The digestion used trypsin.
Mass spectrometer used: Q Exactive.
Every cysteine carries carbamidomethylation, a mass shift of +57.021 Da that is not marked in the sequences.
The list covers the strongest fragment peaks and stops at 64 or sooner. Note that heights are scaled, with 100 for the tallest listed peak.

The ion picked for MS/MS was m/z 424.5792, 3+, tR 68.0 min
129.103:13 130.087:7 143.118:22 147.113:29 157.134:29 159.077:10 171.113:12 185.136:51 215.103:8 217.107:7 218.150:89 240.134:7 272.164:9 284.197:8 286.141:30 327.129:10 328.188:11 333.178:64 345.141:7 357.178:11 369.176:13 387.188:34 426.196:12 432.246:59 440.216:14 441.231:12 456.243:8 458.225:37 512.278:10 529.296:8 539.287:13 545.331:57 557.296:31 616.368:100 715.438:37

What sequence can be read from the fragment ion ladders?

The precursor ion at m/z 424.5792 carries charge 3+, so its neutral mass is 1270.716 Da.

y ions read from the C-terminal end; the starting point is water plus a proton (19.018):
y1 147.113: +128.095 = K
y2 218.150: +71.037 = A
y3 333.178: +115.028 = D
y4 432.246: +99.068 = V
y5 545.331: +113.085 = L/I
y6 616.368: +71.037 = A
y7 715.438: +99.070 = V
Last y -> MH+ (whole peptide): 556.29 = an open gap

b ladder from the N-terminus, baseline proton = 1.007:
b2 159.077: +158.070 = possibly A + S, or G + T (order not shown)
b3 272.164: +113.087 = L/I
b4 387.188: +115.024 = D
b5 458.225: +71.037 = A
b6 557.296: +99.071 = V

Combined: [158.070 Da]LDAVVALVDAK. These steps give only the mass of each gap. Any L could be I.

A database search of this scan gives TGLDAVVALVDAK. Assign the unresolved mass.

158.070: TG, 158.069 by calculation
Total: 1270.713 Da calculated, 1270.716 Da from the precursor.

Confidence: confident
Labelled peaks: 616.368 (y6), 218.150 (y2), 333.178 (y3), 432.246 (y4), 545.331 (y5), 715.438 (y7), 458.225 (b5), 387.188 (b4), 557.296 (b6), 286.141 (int(GLD)), 147.113 (y1), 143.118 (int(GL-CO)), 440.216 (b5-H2O), 539.287 (b6-H2O), 369.176 (b4-H2O), 129.103 (y1-H2O), 171.113 (int(GL)), 357.178 (int(GLDA)), 328.188 (int(LVD)), 159.077 (b2), 272.164 (b3), 529.296 (a6), 284.197 (int(VAL)), 215.103 (int(VD)), 130.087 (y1-NH3)